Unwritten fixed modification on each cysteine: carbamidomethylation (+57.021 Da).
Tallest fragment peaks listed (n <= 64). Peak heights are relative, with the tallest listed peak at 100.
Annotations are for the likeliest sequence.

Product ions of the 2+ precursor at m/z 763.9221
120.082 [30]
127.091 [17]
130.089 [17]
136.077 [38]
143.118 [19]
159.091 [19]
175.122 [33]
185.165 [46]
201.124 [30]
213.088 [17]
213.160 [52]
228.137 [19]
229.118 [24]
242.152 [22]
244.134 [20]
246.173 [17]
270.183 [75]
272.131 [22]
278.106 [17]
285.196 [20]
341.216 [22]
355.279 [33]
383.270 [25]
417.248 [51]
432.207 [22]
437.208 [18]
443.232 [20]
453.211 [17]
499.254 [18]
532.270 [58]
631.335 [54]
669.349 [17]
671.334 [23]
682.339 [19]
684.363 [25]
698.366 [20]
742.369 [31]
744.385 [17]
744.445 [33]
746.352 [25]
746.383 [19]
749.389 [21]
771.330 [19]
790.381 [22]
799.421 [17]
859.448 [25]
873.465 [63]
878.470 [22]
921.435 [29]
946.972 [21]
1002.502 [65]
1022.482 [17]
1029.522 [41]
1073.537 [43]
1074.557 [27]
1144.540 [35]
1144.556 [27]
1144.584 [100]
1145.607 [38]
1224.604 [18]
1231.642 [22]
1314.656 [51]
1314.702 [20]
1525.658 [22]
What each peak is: 1144.584 (y11+), 270.183 (b3+), 1002.502 (y9+), 873.465 (y8+), 532.270 (y5+), 631.335 (y6+), 213.160 (b2+), 417.248 (y4+), 185.165 (a2+), 1073.537 (y10+), 383.270 (b4+), 242.152 (int. GIA), 341.216 (int. VGIA), 698.366 (y14-H2O++), 1314.702 (y13+), 130.089 (y1-NH3+)
Matches: {"LVGIAAEEIVDGNVK": "99%"}
Molecular formula: C67H115N17O23; Matched intensity: 39%; Bonds covered: 9 of 14

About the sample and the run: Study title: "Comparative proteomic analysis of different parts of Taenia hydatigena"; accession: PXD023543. Organism(s): Taenia hydatigena. Protein digestion was performed with trypsin. Measured on TripleTOF 5600.